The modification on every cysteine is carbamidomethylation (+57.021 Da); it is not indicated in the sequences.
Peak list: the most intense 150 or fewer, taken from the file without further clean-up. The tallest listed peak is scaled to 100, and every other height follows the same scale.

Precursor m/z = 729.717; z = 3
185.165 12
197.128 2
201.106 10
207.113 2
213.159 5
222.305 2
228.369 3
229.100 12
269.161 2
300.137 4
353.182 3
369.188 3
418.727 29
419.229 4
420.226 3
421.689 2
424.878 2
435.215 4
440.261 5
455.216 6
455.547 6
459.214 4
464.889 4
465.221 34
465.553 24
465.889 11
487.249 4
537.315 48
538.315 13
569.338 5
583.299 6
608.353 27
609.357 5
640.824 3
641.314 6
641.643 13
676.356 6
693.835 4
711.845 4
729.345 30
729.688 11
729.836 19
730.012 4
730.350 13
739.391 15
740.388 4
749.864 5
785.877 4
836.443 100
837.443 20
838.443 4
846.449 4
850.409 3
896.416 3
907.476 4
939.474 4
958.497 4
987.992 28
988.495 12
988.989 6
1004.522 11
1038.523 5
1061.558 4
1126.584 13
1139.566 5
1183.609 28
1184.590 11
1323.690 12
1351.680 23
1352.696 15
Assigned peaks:
440.261  y(4)
537.315  y(5) +P
269.161  y(5)^2+
608.353  y(6) +A
739.391  y(7) +M
836.443  y(8) +P
418.727  y(8)^2+
907.476  y(9) +A
1004.522  y(10) +P
1061.558  y(11) +G
987.992  y(20)^2+
213.159  b(2) +IV
569.338  b(5) +AER
1126.584  b(11)
1183.609  b(12) +G
640.824  b(13)^2+ +P
1351.680  b(14) +A
676.356  b(14)^2+
583.299  b(12)-H2O^2+
185.165  a(2)
201.106  int PM-CO
229.100  int PM
300.137  int APM
419.229  y(8)^2+ 13C
538.315  y(5) 13C
609.357  y(6) 13C
740.388  y(7) 13C
837.443  y(8) 13C
838.443  y(8) 13C2
988.495  y(20)^2+ 13C
988.989  y(20)^2+ 13C2
Sequence: IVAERPGTNSTGPAPMAPPRAP
Certainty: 0.90
PTMs: none | Chemical formula: C94H155N29O29S | Share of listed intensity explained: 61% | Cleavages seen: 10 of 21 | Organism: Homo sapiens | Neutral mass: 2186.129 Da | Residues whose order the peaks leave open: I1-V2, A3-R5, P6-T11, P19-P22

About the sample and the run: In terms of species, the sample is from Homo sapiens. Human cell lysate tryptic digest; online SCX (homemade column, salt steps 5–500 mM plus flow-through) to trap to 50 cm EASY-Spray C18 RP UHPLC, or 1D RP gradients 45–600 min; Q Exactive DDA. Recorded for this sample: run type: fraction series; material: cell lysate tryptic digest; method: 2D SCX-RP UHPLC-MS/MS, long gradients; fraction: SCX 500 mM salt step. Fragmentation method: HCD.